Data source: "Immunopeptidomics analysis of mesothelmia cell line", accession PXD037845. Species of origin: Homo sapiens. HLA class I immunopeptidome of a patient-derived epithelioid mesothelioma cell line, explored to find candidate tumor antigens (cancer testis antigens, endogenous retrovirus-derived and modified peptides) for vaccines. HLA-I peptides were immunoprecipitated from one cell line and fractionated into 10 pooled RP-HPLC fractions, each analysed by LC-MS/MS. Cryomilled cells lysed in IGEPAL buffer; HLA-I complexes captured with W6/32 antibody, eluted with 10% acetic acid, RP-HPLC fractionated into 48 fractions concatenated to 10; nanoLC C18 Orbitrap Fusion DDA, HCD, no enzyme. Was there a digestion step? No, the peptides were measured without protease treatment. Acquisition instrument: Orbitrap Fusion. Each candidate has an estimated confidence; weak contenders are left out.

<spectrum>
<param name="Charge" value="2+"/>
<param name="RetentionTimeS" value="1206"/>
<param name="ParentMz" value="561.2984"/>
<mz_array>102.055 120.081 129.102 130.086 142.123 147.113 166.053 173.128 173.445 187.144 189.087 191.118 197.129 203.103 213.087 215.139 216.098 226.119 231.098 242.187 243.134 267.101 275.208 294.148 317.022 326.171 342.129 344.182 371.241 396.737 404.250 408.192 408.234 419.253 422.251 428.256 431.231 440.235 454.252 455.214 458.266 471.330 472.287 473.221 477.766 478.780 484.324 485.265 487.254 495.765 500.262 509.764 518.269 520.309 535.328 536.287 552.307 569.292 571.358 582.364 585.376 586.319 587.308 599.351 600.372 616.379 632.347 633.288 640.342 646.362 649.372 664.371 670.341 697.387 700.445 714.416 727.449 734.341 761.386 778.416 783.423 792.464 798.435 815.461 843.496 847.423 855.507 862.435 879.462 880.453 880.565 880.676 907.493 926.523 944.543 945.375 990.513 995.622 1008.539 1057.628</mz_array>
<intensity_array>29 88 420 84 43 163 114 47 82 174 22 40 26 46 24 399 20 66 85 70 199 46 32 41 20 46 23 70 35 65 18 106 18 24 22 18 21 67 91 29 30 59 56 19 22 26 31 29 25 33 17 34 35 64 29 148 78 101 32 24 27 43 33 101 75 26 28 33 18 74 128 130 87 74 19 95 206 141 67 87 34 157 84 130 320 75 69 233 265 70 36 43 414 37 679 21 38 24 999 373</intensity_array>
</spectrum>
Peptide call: IETEIKNKM[Oxidation]
Match confidence: high, 99%
Elemental formula: C47H84N12O17S | Bonds covered: 7 of 8 | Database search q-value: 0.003 | Protein: Calcyclin-binding protein (CACYBP, Q9HB71) | Position in protein: 36-44 | Residues whose order the peaks leave open: I1-E2
Peak labels:
166.053,y1
294.148,y2
408.192,y3
536.287,y4
649.372,y5
778.416,y6
879.462,y7
440.235,y7^2+
243.134,b2
344.182,b3
473.221,b4
478.780,b8^2+
472.287,y4-CH4SO
585.376,y5-CH4SO
632.347,y5-NH3
714.416,y6-CH4SO
761.386,y6-NH3
815.461,y7-CH4SO
862.435,y7-NH3
408.234,y7-CH4SO^2+
431.231,y7-H2O^2+
326.171,b3-H2O
455.214,b4-H2O
215.139,a2
371.241,int(KNK)
484.324,int(IKNK)
102.055,imm(E)
Probably co-isolated: ITDKEM[Oxidation]LKK, 2+, precursor 561.32. Ions: y1 147.113, y2 275.208, b4 458.266, y4 535.328, b5 587.308, y5 664.371, b6 734.341, y6 792.464, b7 847.423, y7 907.493, y8 1008.539